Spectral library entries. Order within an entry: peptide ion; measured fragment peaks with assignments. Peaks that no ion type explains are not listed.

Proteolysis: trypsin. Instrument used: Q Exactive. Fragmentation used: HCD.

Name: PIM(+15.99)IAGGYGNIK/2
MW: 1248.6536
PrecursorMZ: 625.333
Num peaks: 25
129.102 30 y1-H2O
130.085 13 y1-NH3
136.075 33 imm(Y)
147.112 16 y1
183.148 100 a2
200.139 13 internal-NI-CO
211.143 51 b2
228.134 5 internal-NI
233.131 17 internal-IM(+15.99)-CO
260.196 7 y2
261.126 15 internal-IM(+15.99)
294.181 7 b3-CH4SO
332.161 4 internal-M(+15.99)IA
335.135 6 internal-YGN
358.178 61 b3
374.241 4 y3
431.257 9 y4
471.262 6 b4
594.318 6 y5
651.338 6 y6
708.365 28 y7
779.400 39 y8
892.484 22 y9
975.522 22 y10-CH4SO
1039.528 12 y10
ID confidence: 0.99

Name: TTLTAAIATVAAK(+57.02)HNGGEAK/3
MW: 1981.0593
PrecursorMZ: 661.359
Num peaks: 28
102.055 18 imm(E)
110.071 47 imm(H)
129.102 100 y1-H2O
130.086 87 y1-NH3
147.112 38 y1
175.107 61 a2
185.091 81 b2-H2O
200.139 13 y2-H2O
201.123 59 y2-NH3
203.102 62 b2
218.150 17 y2
244.129 41 internal-TAA
256.165 14 internal-AAI
268.163 27 internal-LTA-H2O
286.176 22 internal-LTA
298.175 46 b3-H2O
357.214 17 internal-LTAA
575.278 15 y6
620.325 17 y12 2+
655.841 25 y13 2+
712.333 29 y7
747.899 25 y15 2+
783.419 23 y16 2+
833.948 31 y17 2+
897.443 17 y8
968.483 16 y9
1039.531 35 y10
1310.656 14 y13
ID confidence: 0.90

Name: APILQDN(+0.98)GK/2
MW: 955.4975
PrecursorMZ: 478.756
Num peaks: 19
129.102 71 y1-H2O
130.086 26 y1-NH3
141.101 86 a2
147.112 37 y1
169.096 100 b2
183.148 89 internal-PI-CO
186.122 23 y2-H2O
187.108 11 y2-NH3
204.133 79 y2
211.143 36 internal-PI
242.148 14 internal-LQ
282.180 18 b3
319.159 40 y3
434.186 30 y4
443.233 43 y8 2+
545.217 16 y5-NH3
562.242 27 y5
675.326 93 y6
788.410 49 y7
ID confidence: 0.99

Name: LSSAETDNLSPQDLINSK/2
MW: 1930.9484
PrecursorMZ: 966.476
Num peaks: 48
129.102 18 y1-H2O
130.086 14 y1-NH3
131.081 13 internal-SA-CO
147.112 17 y1
159.076 25 internal-SA
173.091 10 internal-AE-CO
173.128 12 a2
183.112 23 b2-H2O
200.137 7 internal-NL-CO
201.085 19 internal-AE
201.122 27 b2
216.133 8 y2-H2O
217.081 10 internal-TD
226.118 16 internal-PQ
228.133 12 internal-NL
234.143 44 y2
270.108 9 internal-SAE-H2O
270.144 41 b3-H2O
288.118 18 internal-SAE
288.153 11 b3
302.133 8 internal-AET
313.149 8 internal-SPQ
331.121 10 internal-TDN
331.159 17 y3-NH3
341.143 33 internal-PQD
341.180 21 b4-H2O
343.159 8 internal-DNL
348.186 93 y3
375.148 20 internal-SSAE
426.234 8 internal-LSPQ
428.176 14 internal-SPQD
454.230 32 internal-PQDL
461.270 36 y4
470.225 8 b5-H2O
567.306 9 internal-PQDLI
574.356 26 y5
681.351 8 internal-PQDLIN
689.374 18 y6
801.323 13 b8-NH3
818.334 9 b8
896.478 7 y8-H2O
897.469 7 y8-NH3
914.490 100 y8
931.428 10 b9
984.496 8 y9-NH3
1001.522 64 y9
1114.593 10 y10
1444.704 12 y13
ID confidence: 0.98

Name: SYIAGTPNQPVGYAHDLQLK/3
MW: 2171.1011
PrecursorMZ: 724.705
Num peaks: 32
101.071 8 imm(Q)
110.071 8 imm(H)
129.102 13 y1-H2O
130.086 5 y1-NH3
136.075 32 imm(Y)
147.112 9 y1
157.133 8 internal-IA-CO
159.076 4 internal-GT
169.133 6 internal-PV-CO
184.107 6 internal-PN-CO
185.127 8 internal-IA
197.128 5 internal-PV
212.102 29 internal-PN
223.107 100 a2
226.117 5 internal-QP
242.149 7 internal-LQ
243.108 9 internal-NQ
251.101 69 b2
260.196 10 y2
340.160 26 internal-PNQ
364.185 17 b3
501.337 6 y4
616.365 5 y5
620.832 4 y11 2+
676.356 11 y12-NH3 2+
753.418 5 y6
781.896 5 y14-NH3 2+
790.416 11 y14 2+
790.913 13 y14 2+ isotope
824.458 6 y7
1044.539 12 y9
1240.665 22 y11
ID confidence: 0.99

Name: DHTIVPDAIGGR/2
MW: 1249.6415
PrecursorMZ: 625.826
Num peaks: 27
110.071 33 imm(H)
112.087 5 imm(R-NH3)
157.133 24 internal-AI-CO
158.092 7 y1-NH3
175.118 25 y1
185.128 9 internal-AI
213.086 6 internal-PD
215.138 5 internal-TI
225.098 19 a2
235.082 8 b2-H2O
253.092 100 b2
272.135 6 y3-NH3
284.125 5 internal-PDA
289.161 6 y3
336.129 37 b3-H2O
354.140 32 b3
449.211 15 b4-H2O
467.222 10 b4
473.282 36 y5
559.802 4 y11-NH3 2+
566.293 5 b5
616.822 7 precursor-H2O 2+
685.360 49 y7
767.408 6 y8-NH3
784.430 22 y8
897.515 22 y9
998.555 23 y10
ID confidence: 0.99